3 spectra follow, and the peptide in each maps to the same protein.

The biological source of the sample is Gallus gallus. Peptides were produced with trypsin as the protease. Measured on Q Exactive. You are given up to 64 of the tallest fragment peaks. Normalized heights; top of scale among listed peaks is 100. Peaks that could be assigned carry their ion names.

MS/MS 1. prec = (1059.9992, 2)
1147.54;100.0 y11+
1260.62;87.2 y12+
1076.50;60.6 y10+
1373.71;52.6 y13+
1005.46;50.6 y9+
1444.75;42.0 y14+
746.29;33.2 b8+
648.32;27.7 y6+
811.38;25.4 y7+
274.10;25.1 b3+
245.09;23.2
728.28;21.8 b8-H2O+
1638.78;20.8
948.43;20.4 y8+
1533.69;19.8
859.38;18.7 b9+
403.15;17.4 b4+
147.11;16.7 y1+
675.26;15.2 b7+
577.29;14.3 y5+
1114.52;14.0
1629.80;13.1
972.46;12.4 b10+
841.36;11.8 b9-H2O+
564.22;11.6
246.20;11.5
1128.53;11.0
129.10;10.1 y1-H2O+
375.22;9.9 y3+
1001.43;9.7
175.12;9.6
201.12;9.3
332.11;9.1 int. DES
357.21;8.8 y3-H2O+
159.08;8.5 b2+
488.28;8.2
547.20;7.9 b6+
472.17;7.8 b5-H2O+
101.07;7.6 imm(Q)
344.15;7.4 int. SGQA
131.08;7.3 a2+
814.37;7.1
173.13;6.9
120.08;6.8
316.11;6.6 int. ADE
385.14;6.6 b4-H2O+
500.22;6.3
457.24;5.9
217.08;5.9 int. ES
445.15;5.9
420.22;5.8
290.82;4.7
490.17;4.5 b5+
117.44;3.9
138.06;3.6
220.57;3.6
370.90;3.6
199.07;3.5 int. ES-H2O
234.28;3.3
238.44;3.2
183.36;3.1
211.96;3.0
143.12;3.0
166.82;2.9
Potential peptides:
1. SADESGQALLAAGHYASDEVK, probability 0.99

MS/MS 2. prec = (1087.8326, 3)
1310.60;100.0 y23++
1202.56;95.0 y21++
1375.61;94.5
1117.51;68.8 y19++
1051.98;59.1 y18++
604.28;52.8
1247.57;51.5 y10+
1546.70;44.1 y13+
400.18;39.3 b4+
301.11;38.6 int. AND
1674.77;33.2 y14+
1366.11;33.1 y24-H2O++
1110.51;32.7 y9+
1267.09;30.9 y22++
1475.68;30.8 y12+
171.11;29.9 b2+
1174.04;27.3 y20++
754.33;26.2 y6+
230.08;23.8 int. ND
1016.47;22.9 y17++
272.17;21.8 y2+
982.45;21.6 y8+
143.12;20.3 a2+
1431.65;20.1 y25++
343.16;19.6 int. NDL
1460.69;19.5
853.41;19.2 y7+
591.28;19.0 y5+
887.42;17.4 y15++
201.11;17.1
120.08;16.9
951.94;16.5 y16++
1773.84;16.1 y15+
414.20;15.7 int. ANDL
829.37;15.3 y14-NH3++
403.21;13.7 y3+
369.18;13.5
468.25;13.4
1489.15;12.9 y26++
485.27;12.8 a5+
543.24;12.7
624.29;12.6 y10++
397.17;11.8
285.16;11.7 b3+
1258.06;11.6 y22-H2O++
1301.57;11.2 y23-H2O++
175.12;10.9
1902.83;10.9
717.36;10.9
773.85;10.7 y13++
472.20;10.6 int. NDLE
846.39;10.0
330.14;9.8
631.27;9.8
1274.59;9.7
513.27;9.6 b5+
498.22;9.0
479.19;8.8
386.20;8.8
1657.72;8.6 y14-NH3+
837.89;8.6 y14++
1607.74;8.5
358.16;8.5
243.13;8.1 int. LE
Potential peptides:
1. VANDLESEGLMAEEVQAVEHQEVYGMMPR, probability 0.99

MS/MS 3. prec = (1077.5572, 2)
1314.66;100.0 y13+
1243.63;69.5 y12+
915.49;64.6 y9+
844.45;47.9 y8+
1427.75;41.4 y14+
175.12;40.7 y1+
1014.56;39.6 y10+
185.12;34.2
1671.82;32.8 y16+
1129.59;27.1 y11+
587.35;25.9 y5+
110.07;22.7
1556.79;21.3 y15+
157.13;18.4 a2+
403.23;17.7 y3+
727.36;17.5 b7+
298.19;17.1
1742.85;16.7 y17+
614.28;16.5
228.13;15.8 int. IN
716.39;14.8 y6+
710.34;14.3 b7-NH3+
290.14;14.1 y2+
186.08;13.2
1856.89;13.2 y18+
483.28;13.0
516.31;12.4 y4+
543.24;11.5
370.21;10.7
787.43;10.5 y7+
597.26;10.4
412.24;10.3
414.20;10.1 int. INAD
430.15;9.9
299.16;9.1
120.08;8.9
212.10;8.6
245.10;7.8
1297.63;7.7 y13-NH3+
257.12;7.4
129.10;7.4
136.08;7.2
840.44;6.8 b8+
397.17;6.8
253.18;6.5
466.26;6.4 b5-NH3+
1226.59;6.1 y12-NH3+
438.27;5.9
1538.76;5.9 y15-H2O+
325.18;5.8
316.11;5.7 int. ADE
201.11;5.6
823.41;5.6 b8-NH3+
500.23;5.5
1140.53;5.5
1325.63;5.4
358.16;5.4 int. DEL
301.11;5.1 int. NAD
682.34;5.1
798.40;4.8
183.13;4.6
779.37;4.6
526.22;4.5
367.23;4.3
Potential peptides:
1. ALINADELANDVAGAEALLDR, probability 0.99

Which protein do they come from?
Spectrin alpha chain, non-erythrocytic 1 (SPTAN1, P07751).